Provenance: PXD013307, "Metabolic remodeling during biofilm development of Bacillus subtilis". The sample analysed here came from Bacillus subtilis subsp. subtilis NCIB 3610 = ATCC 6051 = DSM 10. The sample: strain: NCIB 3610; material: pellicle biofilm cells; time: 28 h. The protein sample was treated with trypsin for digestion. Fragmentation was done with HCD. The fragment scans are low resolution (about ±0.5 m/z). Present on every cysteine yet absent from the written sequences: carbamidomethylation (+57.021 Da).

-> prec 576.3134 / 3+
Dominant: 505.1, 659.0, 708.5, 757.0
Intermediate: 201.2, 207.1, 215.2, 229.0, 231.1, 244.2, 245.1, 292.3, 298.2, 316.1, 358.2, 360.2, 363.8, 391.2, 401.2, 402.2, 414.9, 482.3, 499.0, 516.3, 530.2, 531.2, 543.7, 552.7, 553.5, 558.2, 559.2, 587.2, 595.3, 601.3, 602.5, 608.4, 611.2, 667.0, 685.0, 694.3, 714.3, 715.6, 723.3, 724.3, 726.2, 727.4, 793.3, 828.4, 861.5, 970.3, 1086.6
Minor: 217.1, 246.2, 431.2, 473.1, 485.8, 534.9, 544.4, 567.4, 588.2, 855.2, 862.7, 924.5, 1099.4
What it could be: {"DVPVTEEELKADLLR": 0.99}
Modified residues: none
Elemental formula: C75H127N19O27
Calculated monoisotopic mass: 1725.9149 Da
Error: +2.0 ppm
Share of listed intensity explained: 51%
Bonds covered: 10 of 14
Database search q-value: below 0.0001
Species: Bacillus subtilis
Observed mass: 1725.918 Da
Residues the ladder does not order: D1-V2, L13-R15
Fragment ions: 505.1 [y13^3], 659.0 [y11^2], 757.0 [y13^2], 708.5 [y12^2], 715.6 [y6], 587.2 [y5], 414.9 [y7^2], 215.2 [b2], 401.2 [y3], 201.2 [y3^2], 828.4 [y7], 608.4 [y10^2], 516.3 [y4], 1086.6 [y9], 588.2 [y5 13C]